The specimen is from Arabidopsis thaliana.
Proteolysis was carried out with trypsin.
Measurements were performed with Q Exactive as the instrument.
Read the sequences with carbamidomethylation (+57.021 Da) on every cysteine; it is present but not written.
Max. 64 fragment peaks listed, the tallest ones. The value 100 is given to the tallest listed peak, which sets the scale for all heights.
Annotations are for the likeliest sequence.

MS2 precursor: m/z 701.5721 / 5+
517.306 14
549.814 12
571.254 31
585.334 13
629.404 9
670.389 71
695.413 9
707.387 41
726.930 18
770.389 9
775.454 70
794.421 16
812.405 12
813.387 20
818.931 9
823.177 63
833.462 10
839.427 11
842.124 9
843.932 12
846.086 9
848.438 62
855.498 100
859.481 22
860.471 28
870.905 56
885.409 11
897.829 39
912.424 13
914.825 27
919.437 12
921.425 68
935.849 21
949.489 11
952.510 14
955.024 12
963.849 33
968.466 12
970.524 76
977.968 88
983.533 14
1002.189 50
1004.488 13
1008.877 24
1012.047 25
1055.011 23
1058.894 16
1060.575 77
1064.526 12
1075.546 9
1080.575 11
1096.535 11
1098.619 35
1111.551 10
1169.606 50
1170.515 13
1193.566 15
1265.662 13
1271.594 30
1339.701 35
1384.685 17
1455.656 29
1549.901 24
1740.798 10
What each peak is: 629.404 -> y6, 855.498 -> y8 +PE, 970.524 -> y9 +D, 1098.619 -> y10 +K, 549.814 -> y10++, 585.334 -> y11++ +A, 670.389 -> y13++ +GL, 726.930 -> y14++ +L, 1549.901 -> y15 +P, 775.454 -> y15++, 517.306 -> y15+++, 955.024 -> y18++ +PFD, 983.533 -> y19++ +G, 1012.047 -> y20++ +G, 1060.575 -> y21++ +P, 707.387 -> y21+++, 833.462 -> y24+++ +KLH, 914.825 -> y26+++ +ED, 963.849 -> y27+++ +F, 1002.189 -> y28+++ +D, 1058.894 -> y30+++ +GL, 1384.685 -> b12, 977.968 -> b18++, 1111.551 -> b21++ +PLG, 952.510 -> y9-H2O, 571.254 -> int PGGPFD
Candidate peptides: {"ITN[Deamidated]GLDFEDKLHPGGPFDPLGLAKDPEQGALLK": "fairly confident, 85%", "anything else": "doubtful, 15%"}
Mods: deamidation on N3
Intensity explained: 52%
Bonds covered: 18 of 32
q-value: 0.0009
Measured neutral mass: 3502.824 Da
Order not shown by the fragments: I1-N3, G4-L5, E8-D9, K10-H12, P16-D18, P26-E27, Q28-K33